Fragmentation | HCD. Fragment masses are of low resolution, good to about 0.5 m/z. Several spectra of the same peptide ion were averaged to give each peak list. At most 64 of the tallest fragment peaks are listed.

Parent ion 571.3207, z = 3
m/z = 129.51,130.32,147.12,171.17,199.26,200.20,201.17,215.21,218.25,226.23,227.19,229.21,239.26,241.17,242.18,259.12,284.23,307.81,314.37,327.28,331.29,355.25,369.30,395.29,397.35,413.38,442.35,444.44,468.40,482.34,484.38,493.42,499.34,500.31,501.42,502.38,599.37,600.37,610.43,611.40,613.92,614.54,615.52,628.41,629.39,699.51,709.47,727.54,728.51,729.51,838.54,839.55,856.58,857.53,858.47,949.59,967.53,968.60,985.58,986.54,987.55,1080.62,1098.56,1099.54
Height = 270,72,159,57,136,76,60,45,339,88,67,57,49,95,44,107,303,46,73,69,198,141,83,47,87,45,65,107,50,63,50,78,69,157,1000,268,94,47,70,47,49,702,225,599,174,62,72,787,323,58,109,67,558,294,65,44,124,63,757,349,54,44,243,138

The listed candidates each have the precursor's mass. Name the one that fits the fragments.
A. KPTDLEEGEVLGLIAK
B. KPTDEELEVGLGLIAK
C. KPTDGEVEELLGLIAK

C. b and y ions matched in the spectrum: 12 for A, 11 for B and 18 for C.

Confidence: 99%
Fragment ions:
y1 147.12
y2 218.25
b2 226.23
y6++ 307.81
y3-NH3 314.37
b3 327.28
y3 331.29
b4 442.35
y4 444.44
b5-NH3 482.34
b5 499.34
y5 501.42
y5 isotope 502.38
b6-H2O 610.43
y6 614.54
y6 isotope 615.52
b6 628.41
b6 isotope 629.39
y7 727.54
y7 isotope 728.51
b8-H2O or y8-H2O 838.54
y8 856.58
y8 isotope 857.53
b9-H2O 967.53
y9 or b9 985.58
b10-H2O 1080.62
b10 1098.56
b10 isotope 1099.54